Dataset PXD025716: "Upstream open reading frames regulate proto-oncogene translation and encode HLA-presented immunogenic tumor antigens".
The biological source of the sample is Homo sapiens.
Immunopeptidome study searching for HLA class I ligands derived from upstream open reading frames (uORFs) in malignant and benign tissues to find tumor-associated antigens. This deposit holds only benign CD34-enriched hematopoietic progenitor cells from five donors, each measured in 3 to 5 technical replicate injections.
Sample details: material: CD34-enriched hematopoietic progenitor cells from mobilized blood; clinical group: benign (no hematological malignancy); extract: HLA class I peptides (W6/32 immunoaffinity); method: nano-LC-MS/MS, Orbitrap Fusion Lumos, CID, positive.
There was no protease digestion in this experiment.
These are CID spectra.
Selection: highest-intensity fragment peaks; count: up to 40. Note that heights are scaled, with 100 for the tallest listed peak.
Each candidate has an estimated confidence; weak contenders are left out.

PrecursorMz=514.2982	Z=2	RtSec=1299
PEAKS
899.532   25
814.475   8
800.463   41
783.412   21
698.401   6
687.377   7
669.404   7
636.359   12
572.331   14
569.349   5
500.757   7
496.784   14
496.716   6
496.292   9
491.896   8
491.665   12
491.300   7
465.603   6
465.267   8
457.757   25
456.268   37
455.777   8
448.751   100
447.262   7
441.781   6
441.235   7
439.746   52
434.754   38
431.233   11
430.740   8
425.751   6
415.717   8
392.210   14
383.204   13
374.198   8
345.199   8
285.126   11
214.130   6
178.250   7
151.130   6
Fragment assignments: 572.33 y5, 814.48 y7 +NK, 214.13 b2 +GR, 456.27 b4 +NK, 783.41 b7 +PTE, 392.21 b7 2+, 448.75 b8 2+ +L, 636.36 b6-H2O, 383.20 b7-H2O 2+, 439.75 b8-H2O 2+, 441.24 int PTEL
Interpretation: GRNKPTELL
Match probability: 0.99
Mods: none
Chemical formula: C44H78N14O14
Calculated mass: 1026.5822 Da
Error: -0.3 ppm
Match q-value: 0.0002
From protein: Golgin subfamily A member 4 (GOLGA4, Q13439)
Order taken from the database: G1-R2, N3-K4, P5-E7